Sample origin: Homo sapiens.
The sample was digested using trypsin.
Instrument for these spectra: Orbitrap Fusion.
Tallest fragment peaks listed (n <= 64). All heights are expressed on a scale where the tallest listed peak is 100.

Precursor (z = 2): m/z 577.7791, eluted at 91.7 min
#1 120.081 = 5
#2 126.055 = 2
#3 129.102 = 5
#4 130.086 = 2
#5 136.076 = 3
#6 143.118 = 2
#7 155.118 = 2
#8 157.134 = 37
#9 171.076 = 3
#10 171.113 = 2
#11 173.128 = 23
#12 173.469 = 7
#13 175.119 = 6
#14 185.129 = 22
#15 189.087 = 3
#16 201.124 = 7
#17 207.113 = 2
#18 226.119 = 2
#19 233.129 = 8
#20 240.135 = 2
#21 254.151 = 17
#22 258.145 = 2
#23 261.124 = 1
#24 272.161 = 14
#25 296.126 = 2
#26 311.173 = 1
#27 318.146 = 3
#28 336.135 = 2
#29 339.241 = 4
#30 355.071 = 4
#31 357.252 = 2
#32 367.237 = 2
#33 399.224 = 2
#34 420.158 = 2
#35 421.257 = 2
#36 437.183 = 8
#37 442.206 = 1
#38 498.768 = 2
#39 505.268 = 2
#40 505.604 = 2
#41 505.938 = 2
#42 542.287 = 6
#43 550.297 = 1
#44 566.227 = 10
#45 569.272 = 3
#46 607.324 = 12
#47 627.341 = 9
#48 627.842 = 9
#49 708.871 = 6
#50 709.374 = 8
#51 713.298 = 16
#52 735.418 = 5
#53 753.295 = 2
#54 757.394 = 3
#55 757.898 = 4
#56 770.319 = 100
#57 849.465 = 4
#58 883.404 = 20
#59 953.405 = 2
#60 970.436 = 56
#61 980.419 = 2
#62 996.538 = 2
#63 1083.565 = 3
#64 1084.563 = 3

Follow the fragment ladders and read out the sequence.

Precursor: m/z 577.7791; charge: 2+; neutral mass: 1153.544 Da.

y series, reading in from the C-terminus, initial value water plus a proton (19.018):
y1 175.119: +156.101 = R
y2 336.135: +161.016 = C(+58.01)
y3 437.183: +101.048 = T
y4 566.227: +129.044 = E
y5 713.298: +147.071 = F
y6 770.319: +57.021 = G
y7 883.404: +113.085 = L/I
y8 970.436: +87.032 = S
The last y ion falls 184.11 short of MH+, which corresponds to a gap that may be A + L/I (this step gives no order)

b ions, from the N-terminus, starting at a proton (1.007):
b2 185.129: +184.122 = a gap that may be A + L/I (this step gives no order)
b3 272.161: +87.032 = S

Together the steps give [184.122 Da]SLGFETC[Carboxymethyl]R, with each open stretch written as its mass. Read L as L or I.

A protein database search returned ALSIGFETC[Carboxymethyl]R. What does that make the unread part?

184.122 Da is AL, whose residues add up to 184.121.
Total: 1153.544 Da calculated, 1153.544 Da from the precursor.

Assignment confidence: firm
Labelled peaks:
m/z 175.119: y1
m/z 336.135: y2
m/z 437.183: y3
m/z 566.227: y4
m/z 713.298: y5
m/z 770.319: y6
m/z 883.404: y7
m/z 442.206: y7^2
m/z 970.436: y8
m/z 185.129: b2
m/z 272.161: b3
m/z 420.158: y3-NH3
m/z 753.295: y6-NH3
m/z 953.405: y8-NH3
m/z 254.151: b3-H2O
m/z 367.237: b4-H2O
m/z 157.134: a2
m/z 569.272: parent-NH3^2
m/z 143.118: int IG-CO
m/z 171.113: int IG
m/z 173.128: int LS-CO
m/z 201.124: int LS
m/z 240.135: int SIG-H2O
m/z 258.145: int SIG
m/z 120.081: immonium F